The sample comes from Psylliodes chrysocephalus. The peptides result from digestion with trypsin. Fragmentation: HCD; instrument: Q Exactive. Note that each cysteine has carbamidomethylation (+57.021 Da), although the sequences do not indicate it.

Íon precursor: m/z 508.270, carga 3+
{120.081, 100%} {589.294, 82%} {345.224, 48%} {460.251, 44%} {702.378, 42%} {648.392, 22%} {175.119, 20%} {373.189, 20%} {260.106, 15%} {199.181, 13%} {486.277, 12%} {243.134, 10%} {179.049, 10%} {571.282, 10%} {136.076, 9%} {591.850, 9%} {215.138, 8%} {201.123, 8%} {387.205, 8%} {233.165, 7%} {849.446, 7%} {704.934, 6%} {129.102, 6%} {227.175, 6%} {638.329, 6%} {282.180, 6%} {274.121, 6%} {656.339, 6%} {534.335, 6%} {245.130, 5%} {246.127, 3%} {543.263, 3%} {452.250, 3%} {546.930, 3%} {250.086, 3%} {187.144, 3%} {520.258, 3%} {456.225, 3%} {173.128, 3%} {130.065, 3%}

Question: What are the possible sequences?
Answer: VCLISTFLEDGLR [confident]

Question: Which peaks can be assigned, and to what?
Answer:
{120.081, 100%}[immonium F] {589.294, 82%}[y(5)] {345.224, 48%}[y(3)] {460.251, 44%}[y(4)] {702.378, 42%}[y(6)] {648.392, 22%}[none] {175.119, 20%}[y(1)] {373.189, 20%}[b(3)] {260.106, 15%}[b(2)] {199.181, 13%}[internal LI-28] {486.277, 12%}[b(4)] {243.134, 10%}[internal LE] {179.049, 10%}[none] {571.282, 10%}[y(5)-18] {136.076, 9%}[none] {591.850, 9%}[none] {215.138, 8%}[internal LE-28] {201.123, 8%}[internal IS] {387.205, 8%}[internal CLI] {233.165, 7%}[none] {849.446, 7%}[y(7)] {704.934, 6%}[none] {129.102, 6%}[none] {227.175, 6%}[internal LI] {638.329, 6%}[none] {282.180, 6%}[none] {274.121, 6%}[internal CL] {656.339, 6%}[b(6)-18] {534.335, 6%}[none] {245.130, 5%}[none] {246.127, 3%}[internal CL-28] {543.263, 3%}[none] {452.250, 3%}[none] {546.930, 3%}[none] {250.086, 3%}[none] {187.144, 3%}[none] {520.258, 3%}[none] {456.225, 3%}[none] {173.128, 3%}[internal IS-28] {130.065, 3%}[none]

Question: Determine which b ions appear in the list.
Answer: b2, b3 and b4.

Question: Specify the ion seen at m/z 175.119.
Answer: m/z 175.119 is identified as y(1), representing the last residue (R), charge 1+.